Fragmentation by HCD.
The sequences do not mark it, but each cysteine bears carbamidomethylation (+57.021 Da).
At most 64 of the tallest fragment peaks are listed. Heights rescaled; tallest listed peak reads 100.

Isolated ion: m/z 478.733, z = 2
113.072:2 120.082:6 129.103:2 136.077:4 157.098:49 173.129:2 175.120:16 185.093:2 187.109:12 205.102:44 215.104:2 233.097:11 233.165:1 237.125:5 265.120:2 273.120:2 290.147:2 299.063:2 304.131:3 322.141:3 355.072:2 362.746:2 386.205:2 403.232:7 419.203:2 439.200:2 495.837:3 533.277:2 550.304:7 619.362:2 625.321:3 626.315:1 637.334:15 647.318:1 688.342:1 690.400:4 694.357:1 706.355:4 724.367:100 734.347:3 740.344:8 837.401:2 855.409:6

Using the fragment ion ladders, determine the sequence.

Precursor m/z 478.733 at 2+ works out to 955.451 Da neutral mass.

Take water plus a proton (19.018) as the start and read the y series from the C-terminus:
y1 175.120: +156.102 = R
y2 290.147: +115.027 = D
y3 403.232: +113.085 = L/I
y4 550.304: +147.072 = F
y5 637.334: +87.030 = S
y6 724.367: +87.033 = S
y7 855.409: +131.042 = M
Gap between the last y ion and the whole peptide (MH+): 101.05 = T

With a calculated mass of 955.443 Da, TMSSFLDR is the matched peptide. Telling L from I takes more than these masses.

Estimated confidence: almost certain, 99%
Interpreted peaks: y6 = 724.367, a2 = 205.102, y1 = 175.120, y5 = 637.334, b2 = 233.097, y4 = 550.304, y3 = 403.232, y7 = 855.409, imm F = 120.082, y6-H2O = 706.355, SSF-H2O internal = 304.131, SSF internal = 322.141, y2 = 290.147, y2-NH3 = 273.120, y3-NH3 = 386.205, y7-H2O = 837.401, y7-H2O++ = 419.203, y4-NH3 = 533.277